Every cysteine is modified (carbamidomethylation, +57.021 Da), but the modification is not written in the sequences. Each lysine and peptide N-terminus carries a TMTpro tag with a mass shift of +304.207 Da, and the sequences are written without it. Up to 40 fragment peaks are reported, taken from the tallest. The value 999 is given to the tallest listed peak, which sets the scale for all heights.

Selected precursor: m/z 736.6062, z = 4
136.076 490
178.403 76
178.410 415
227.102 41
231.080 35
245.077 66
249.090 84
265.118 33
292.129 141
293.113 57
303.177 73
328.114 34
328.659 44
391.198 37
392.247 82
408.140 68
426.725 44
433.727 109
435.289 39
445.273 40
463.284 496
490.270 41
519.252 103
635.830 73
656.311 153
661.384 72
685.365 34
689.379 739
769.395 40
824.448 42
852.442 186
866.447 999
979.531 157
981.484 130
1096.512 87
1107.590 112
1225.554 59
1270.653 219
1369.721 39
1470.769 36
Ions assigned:
* 303.177 = y2
* 519.252 = y4
* 656.311 = y5
* 328.659 = y5^2
* 769.395 = y6
* 866.447 = y7
* 433.727 = y7^2
* 979.531 = y8
* 490.270 = y8^2
* 1107.590 = y9
* 1270.653 = y10
* 635.830 = y10^2
* 1369.721 = y11
* 685.365 = y11^2
* 1470.769 = y12
* 392.247 = b1
* 463.284 = b2
* 689.379 = b4
* 852.442 = b5
* 981.484 = b6
* 1096.512 = b7
* 1225.554 = b8
* 445.273 = b2-H2O
* 435.289 = a2
* 661.384 = a4
* 824.448 = a5
* 227.102 = internal PE
* 231.080 = internal TM[Oxidation]-H2O
* 245.077 = internal ED
* 249.090 = internal TM[Oxidation]
* 265.118 = internal EY-CO
* 292.129 = internal YQ
* 293.113 = internal EY
* 391.198 = internal VYQ
* 408.140 = internal YED
* 136.076 = imm(Y)
Peptide call: SAPEYEDETM[Oxidation]TVYQIPIHSEQR (firm, 99%)
Molecular formula: C121[13C]7H196N30[15N]2O45S | Monoisotopic mass: 2942.3929 Da | Precursor mass error: +1.0 ppm | Share of listed intensity explained: 90% | Bond coverage: 17 of 21 | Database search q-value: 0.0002 | Protein match: Zinc phosphodiesterase ELAC protein 2 (ELAC2, Q9BQ52) | Position in protein: 169-190 | Taxon: Homo sapiens | Precursor neutral mass: 2942.396 Da | Residues the ladder does not order: P3-E4, T9-M10, S19-E20, Q21-R22

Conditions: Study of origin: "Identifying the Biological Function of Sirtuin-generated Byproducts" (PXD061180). The sample was sourced from Homo sapiens. Experimental condition: strain: HCT116; material: cell lysate; extract: soluble fraction after 48-58 °C heat gradient; multiplexed treatments: water control, O-acetyl-ADP-ribose, ADP-ribose, nicotinamide, NAD, AMP (1 mM each). For digestion, trypsin was used. Acquisition: HCD on Orbitrap Fusion Lumos.